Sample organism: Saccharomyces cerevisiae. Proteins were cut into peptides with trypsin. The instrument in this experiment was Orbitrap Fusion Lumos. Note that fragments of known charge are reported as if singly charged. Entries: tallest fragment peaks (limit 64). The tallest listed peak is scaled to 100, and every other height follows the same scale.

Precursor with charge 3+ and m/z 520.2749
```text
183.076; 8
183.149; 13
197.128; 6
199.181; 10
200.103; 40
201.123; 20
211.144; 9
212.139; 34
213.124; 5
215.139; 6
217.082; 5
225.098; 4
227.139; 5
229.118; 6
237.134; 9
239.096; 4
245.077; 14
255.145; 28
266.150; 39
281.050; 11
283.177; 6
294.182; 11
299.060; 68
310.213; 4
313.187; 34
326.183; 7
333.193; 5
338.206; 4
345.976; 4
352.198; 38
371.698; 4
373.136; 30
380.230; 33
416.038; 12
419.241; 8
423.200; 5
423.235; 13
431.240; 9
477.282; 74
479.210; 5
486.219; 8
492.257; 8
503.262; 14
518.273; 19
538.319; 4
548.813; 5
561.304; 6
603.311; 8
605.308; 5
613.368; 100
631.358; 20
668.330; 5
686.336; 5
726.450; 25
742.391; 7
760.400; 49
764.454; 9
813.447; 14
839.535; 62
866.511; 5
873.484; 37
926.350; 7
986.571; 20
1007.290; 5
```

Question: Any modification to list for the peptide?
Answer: Negative.

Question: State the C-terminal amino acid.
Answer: Lysine (K).

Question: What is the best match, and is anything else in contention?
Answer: {"TVDEQLIEISHFK": 0.99}

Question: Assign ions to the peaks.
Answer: 201.123: b2+ | 294.182: y2+ | 371.698: y6-H2O++ | 431.240: y3+ | 518.273: y4+ | 548.813: y9-H2O++ | 631.358: y5+ | 668.330: b6-H2O+ | 686.336: b6+ | 742.391: y6-H2O+ | 760.400: y6+ | 873.484: y7+ | 986.571: y8+

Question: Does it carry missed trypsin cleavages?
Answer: No missed sites.

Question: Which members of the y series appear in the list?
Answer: y2, y3, y4, y5, y6, y7 and y8.